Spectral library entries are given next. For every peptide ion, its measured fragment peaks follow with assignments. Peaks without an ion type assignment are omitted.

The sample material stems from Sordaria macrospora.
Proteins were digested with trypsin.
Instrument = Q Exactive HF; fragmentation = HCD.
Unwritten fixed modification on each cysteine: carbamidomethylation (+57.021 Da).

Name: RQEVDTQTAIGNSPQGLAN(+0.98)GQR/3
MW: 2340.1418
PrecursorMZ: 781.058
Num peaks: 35
175.119 8 y1
202.081 5 int. NS
226.119 9 int. PQ
230.114 5 int. TQ
259.104 8 int. GNS
283.142 6 int. PQG
303.176 4 y2
360.200 91 y3
372.189 5 int. IGNS
475.226 41 y4
513.281 7 b4
546.266 35 y5
628.306 35 b5
716.370 41 y7
729.350 8 b6
827.396 8 y8-NH3
844.416 6 y8
857.409 21 b7
924.455 8 y9-NH3
940.449 7 b8-H2O
941.477 100 y9
958.458 6 b8
1001.497 15 a9
1011.475 4 b9-H2O
1012.477 4 b9-NH3
1028.503 17 y10
1029.498 64 b9
1114.582 8 a10
1142.566 30 b10
1182.548 18 y12-NH3
1199.578 43 b11
1312.655 5 y13
1313.632 17 b12
1382.664 6 b13-H2O
1400.685 6 b13
How sure: confident, 99%

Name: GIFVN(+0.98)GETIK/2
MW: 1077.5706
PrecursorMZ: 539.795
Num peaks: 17
84.046 2 imm E-H2O
84.082 9 imm K-NH3
86.097 43 imm L/I
120.081 100 imm F
129.103 12 y1-H2O
130.087 4 y1-NH3
143.118 47 a2
147.113 9 y1
171.113 15 b2
260.196 4 y2
318.181 12 b3
361.246 4 y3
403.144 9 int. N(+0.98)GET
547.310 5 y5
662.336 49 y6
761.401 17 y7
908.466 11 y8
How sure: confident, 99%

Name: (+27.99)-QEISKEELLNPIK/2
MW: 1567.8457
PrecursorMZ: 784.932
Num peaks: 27
129.066 6 a1
129.103 40 y1-H2O
130.087 13 y1-NH3
147.113 35 y1
157.061 32 b1
183.150 37 int. PI-CO
201.124 22 int. IS
211.145 12 int. PI
216.134 14 int. SK
260.196 9 y2
269.077 11 b2-NH3
286.105 100 b2
325.186 8 int. LNP
357.248 67 y3
371.193 7 a3
399.186 26 b3
454.270 7 y4-NH3
471.295 12 y4
486.218 13 b4
826.518 9 y7
872.403 13 b7
955.540 27 y8
985.484 14 b8
1083.643 8 y9
1098.566 11 b9
1170.678 50 y10
1212.604 11 b10
How sure: probable, 90%